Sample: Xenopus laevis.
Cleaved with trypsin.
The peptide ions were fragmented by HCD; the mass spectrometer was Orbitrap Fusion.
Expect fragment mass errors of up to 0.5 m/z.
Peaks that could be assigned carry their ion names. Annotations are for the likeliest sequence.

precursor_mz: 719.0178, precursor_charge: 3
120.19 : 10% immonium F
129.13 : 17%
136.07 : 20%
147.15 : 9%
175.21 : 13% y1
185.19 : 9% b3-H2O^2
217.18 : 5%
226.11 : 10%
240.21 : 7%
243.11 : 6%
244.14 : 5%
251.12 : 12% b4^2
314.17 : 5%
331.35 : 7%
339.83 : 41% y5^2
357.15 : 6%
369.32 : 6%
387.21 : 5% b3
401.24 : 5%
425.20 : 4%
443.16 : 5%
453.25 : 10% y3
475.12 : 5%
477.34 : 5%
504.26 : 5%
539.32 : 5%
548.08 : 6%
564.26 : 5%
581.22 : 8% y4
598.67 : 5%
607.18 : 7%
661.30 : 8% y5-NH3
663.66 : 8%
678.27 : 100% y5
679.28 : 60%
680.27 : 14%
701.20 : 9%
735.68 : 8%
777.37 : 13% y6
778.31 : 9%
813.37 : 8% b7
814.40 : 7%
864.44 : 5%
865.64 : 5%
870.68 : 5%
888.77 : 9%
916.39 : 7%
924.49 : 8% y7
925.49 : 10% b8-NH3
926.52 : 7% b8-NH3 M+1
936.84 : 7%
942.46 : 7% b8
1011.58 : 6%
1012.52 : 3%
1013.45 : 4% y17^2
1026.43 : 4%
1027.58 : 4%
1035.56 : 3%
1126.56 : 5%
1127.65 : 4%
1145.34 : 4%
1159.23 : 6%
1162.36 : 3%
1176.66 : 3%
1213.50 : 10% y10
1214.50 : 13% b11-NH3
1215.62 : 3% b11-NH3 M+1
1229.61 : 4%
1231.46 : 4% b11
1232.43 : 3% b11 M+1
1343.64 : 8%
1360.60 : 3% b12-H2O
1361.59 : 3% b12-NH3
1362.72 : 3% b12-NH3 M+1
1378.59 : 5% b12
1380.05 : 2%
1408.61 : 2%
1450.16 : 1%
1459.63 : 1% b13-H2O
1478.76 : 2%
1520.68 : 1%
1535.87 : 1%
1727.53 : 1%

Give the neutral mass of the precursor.
Multiplying (m/z − 1.00728) by 3 gives a neutral mass of 2154.032 Da.

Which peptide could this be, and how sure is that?
EKEIEAIESDSFVPQMFR
Certainty: confident, 98%

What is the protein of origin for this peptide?
Arginine/serine-rich coiled-coil 1 S homeolog isoform X1 (rsrc1.S, A0A8J1KRQ6), residues 252 to 269 (shared; other genes: 1).